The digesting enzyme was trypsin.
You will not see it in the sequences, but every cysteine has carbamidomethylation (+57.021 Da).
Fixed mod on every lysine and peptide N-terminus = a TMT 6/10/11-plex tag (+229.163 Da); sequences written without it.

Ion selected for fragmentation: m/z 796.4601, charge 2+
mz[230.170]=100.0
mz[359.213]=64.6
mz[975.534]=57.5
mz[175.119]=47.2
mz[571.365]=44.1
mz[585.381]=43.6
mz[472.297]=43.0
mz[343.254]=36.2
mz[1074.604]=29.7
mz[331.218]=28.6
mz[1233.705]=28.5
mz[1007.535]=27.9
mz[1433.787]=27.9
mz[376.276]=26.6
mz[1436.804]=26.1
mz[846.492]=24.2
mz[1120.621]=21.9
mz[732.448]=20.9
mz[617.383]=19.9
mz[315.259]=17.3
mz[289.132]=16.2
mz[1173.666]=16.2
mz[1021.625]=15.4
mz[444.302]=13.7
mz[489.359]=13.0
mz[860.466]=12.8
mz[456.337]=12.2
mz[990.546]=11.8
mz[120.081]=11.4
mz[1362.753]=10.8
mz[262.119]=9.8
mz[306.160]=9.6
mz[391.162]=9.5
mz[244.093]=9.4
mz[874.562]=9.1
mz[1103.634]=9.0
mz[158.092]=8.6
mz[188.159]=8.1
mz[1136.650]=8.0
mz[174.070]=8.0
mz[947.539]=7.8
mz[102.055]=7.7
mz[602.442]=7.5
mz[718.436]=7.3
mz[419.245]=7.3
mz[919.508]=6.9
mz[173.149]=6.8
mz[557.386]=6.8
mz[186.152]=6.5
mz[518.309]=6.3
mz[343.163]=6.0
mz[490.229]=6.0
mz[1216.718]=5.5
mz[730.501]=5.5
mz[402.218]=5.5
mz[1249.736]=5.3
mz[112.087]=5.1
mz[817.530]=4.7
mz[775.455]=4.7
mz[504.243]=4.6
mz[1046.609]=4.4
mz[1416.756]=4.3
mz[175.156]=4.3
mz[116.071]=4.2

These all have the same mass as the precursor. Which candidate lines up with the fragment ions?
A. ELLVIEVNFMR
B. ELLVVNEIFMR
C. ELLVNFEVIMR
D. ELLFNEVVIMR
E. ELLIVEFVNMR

D, i.e. ELLFNEVVIMR.

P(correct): 99%
Peak assignments: 102.055: imm. E, 112.087: imm. R-NH3, 120.081: imm. F, 158.092: y1-NH3, 175.119: y1, 230.170: intact tag, 244.093: internal-NE, 262.119: internal-FN, 289.132: y2-NH3, 306.160: y2, 331.218: a1, 343.163: internal-NEV, 359.213: b1, 391.162: internal-FNE, 402.218: y3-NH3, 419.245: y3, 444.302: a2, 472.297: b2, 490.229: internal-FNEV, 504.243: internal-LFNE, 518.309: y4, 557.386: a3, 585.381: b3, 617.383: y5, 732.448: b4, 846.492: b5, 860.466: y7, 947.539: a6, 975.534: b6, 1007.535: y8, 1046.609: a7, 1074.604: b7, 1120.621: y9, 1173.666: b8, 1233.705: y10